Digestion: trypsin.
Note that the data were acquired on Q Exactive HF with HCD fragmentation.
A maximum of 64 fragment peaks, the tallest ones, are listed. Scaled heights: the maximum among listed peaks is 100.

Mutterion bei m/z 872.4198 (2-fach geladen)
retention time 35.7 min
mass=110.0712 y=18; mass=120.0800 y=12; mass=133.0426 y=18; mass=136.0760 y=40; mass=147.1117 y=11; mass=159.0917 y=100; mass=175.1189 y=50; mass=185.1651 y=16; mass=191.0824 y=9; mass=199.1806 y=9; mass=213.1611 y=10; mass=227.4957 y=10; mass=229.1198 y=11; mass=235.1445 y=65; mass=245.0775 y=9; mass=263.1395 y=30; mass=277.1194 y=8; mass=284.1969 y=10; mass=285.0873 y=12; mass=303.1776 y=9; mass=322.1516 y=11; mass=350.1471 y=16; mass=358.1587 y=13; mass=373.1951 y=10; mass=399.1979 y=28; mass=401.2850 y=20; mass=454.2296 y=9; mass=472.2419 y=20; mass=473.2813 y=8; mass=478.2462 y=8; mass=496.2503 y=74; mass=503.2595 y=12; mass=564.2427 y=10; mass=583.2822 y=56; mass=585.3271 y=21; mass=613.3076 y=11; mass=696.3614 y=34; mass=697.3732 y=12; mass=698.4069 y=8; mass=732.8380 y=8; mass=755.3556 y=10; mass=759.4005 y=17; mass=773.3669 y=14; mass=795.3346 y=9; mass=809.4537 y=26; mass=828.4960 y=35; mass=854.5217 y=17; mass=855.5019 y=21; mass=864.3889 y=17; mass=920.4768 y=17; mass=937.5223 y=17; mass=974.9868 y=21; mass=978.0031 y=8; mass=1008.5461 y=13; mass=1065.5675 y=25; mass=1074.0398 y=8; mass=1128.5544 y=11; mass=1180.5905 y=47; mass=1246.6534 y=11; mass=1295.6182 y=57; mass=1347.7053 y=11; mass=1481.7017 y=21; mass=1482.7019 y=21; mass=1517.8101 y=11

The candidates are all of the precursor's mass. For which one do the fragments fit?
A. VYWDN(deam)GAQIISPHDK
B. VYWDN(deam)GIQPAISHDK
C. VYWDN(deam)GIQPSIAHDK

A
Matched b and y fragment ions: 15 for A, 10 for B and 10 for C.

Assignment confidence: secure, 99%
Ion assignments: 147.1117 -> y1, 399.1979 -> y3, 496.2503 -> y4, 583.2822 -> y5, 696.3614 -> y6, 809.4537 -> y7, 937.5223 -> y8, 1008.5461 -> y9, 1065.5675 -> y10, 1180.5905 -> y11, 1295.6182 -> y12, 1481.7017 -> y13, 263.1395 -> b2, 564.2427 -> b4, 1482.7019 -> b13, 478.2462 -> y4-H2O, 920.4768 -> y8-NH3, 732.8380 -> b13-H2O²⁺, 235.1445 -> a2, 322.1516 -> internal SPH, 350.1471 -> internal YW, 110.0712 -> imm. H, 136.0760 -> imm. Y, 159.0917 -> imm. W